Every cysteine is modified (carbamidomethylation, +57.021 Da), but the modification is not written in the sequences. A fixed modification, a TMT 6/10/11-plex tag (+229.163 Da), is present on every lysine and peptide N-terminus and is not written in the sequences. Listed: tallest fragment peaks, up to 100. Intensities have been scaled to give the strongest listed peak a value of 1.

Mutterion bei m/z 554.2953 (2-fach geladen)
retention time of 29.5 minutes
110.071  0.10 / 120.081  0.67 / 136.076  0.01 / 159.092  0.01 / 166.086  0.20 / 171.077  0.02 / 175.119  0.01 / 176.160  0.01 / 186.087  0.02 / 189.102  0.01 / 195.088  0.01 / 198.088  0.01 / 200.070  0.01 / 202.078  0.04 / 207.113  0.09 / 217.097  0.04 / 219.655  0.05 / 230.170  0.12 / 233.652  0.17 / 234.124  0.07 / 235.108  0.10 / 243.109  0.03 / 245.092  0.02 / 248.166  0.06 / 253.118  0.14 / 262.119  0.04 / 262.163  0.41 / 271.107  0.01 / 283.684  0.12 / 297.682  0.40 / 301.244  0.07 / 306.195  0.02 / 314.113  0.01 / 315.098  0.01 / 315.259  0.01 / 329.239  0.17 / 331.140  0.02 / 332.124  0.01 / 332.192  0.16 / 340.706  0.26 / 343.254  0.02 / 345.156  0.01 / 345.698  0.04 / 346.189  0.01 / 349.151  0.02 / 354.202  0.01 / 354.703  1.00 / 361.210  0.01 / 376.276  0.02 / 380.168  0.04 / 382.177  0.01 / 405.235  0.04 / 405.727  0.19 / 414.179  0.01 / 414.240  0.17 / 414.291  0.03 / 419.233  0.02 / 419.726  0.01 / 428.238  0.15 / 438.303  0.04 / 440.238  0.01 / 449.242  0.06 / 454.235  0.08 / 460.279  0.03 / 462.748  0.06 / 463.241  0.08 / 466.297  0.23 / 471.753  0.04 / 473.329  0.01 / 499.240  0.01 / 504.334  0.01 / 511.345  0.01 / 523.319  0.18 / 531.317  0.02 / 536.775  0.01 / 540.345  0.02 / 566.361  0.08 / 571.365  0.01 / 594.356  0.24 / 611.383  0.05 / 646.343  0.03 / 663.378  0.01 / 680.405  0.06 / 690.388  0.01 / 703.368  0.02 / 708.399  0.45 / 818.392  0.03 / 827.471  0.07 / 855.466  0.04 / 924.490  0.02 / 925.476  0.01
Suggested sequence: VHGANFSF
Match confidence: 0.99
Monoisotopic mass: 1106.5712 Da | Precursor error: +4.4 ppm | Matched intensity: 66% | Cleavages seen: 7 of 7 | Precursor neutral mass: 1106.576 Da | Specificity: one end was not made by the enzyme | Residues the ladder does not order: none
Peaks accounted for:
y1: 166.086
y2: 253.118
b1: 329.239
b2: 466.297
b3: 523.319
b4: 594.356
b4^2: 297.682
b5: 708.399
b5^2: 354.703
b6: 855.466
b6^2: 428.238
b7^2: 471.753
y2-H2O: 235.108
y3-H2O: 382.177
b5-H2O: 690.388
b5-H2O^2: 345.698
b5-NH3^2: 346.189
b6-H2O^2: 419.233
b6-NH3^2: 419.726
b7-H2O: 924.490
b7-NH3: 925.476
b7-H2O^2: 462.748
b7-NH3^2: 463.241
a1: 301.244
a2: 438.303
a4: 566.361
a5: 680.405
a6: 827.471
int(AN): 186.087
int(HG): 195.088
int(NF-CO): 234.124
int(GAN): 243.109
int(NF): 262.119
int(NFS-H2O): 331.140
int(NFS): 349.151
int(HGAN): 380.168
imm(H): 110.071
imm(F): 120.081
whole tag: 230.170

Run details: Sample species: Chryseobacterium sp. P567. Experimental condition: strain: WX1; material: cells; time: 24 h; medium: doxycycline degradation medium. The proteins had been digested by trypsin. Spectra were recorded on Orbitrap Exploris 480 using HCD fragmentation.